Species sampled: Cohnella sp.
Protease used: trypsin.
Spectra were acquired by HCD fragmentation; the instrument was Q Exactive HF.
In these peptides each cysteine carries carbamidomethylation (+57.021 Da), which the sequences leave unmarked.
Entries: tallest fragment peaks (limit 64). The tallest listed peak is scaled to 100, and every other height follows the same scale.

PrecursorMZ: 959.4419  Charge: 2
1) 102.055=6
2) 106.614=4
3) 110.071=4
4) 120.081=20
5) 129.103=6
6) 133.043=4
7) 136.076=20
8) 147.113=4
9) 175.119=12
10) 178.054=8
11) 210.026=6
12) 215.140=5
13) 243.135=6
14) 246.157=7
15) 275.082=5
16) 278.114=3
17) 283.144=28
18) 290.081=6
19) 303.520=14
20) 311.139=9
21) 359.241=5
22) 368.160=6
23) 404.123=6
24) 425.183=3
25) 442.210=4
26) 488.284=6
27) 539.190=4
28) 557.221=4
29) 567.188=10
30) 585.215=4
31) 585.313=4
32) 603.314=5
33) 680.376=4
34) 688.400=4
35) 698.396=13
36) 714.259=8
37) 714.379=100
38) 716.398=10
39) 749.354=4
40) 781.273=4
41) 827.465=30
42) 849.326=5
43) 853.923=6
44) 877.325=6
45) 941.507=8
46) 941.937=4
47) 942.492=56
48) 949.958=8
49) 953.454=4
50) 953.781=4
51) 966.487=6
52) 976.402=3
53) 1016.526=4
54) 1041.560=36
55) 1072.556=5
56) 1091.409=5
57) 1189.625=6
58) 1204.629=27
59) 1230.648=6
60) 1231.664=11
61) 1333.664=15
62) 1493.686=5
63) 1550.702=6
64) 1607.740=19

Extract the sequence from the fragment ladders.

The precursor is at m/z 959.4419, its charge is 2+, and its neutral mass is 1916.869 Da.

Beginning at water plus a proton (19.018), read the y ions from the C-terminus:
y1 175.119: +156.101 = R
y2 246.157: +71.038 = A
y3 359.241: +113.084 = L/I
y4 488.284: +129.043 = E
y6 714.379: +226.095 = a gap (could be E + P, in either order)
y7 827.465: +113.086 = L/I
y8 942.492: +115.027 = D
y9 1041.560: +99.068 = V
y10 1204.629: +163.069 = Y
y11 1333.664: +129.035 = E
y12 1493.686: +160.022 = C(+57.02)
y? 1607.740: +114.054 = maybe N, or G + G
End of the y ladder to MH+: 310.14 = a gap (could be F + Y, in either order)

Beginning at a proton (1.007), read the b ions from the N-terminus:
b2 311.139: +310.132 = a gap (could be F + Y, in either order)
b3 368.160: +57.021 = G
b4 425.183: +57.023 = G
b5 585.215: +160.032 = C(+57.02)
b6 714.259: +129.044 = E
b7 877.325: +163.066 = Y
b9 1091.409: +214.084 = a gap (could be D + V, in either order)

That gives <310.132>GGCEYVDL<226.095>ELAR; these steps do not settle the rest. Leu and Ile weigh the same, so both are written L.

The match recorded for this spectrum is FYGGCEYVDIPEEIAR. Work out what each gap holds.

310.132 Da is FY, whose residues add up to 310.132.
226.095 Da is PE, whose residues add up to 226.095.
The whole peptide comes to 1916.861 Da, against 1916.869 measured.

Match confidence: 0.99
Fragment annotation:
imm(E): 102.055
imm(F): 120.081
imm(C(cam)): 133.043
imm(Y): 136.076
y1: 175.119
EI-CO internal: 215.140
EI internal: 243.135
y2: 246.157
GGC internal: 275.082
YGG internal: 278.114
a2: 283.144
CE internal: 290.081
b2: 311.139
y3: 359.241
b3: 368.160
GGCE internal: 404.123
b4: 425.183
y4: 488.284
a5: 557.221
b5: 585.215
b6: 714.259
y6: 714.379
y7: 827.465
a7: 849.326
b7: 877.325
y8: 942.492
y9: 1041.560
b9: 1091.409
y10: 1204.629
y11: 1333.664
y12: 1493.686
y14: 1607.740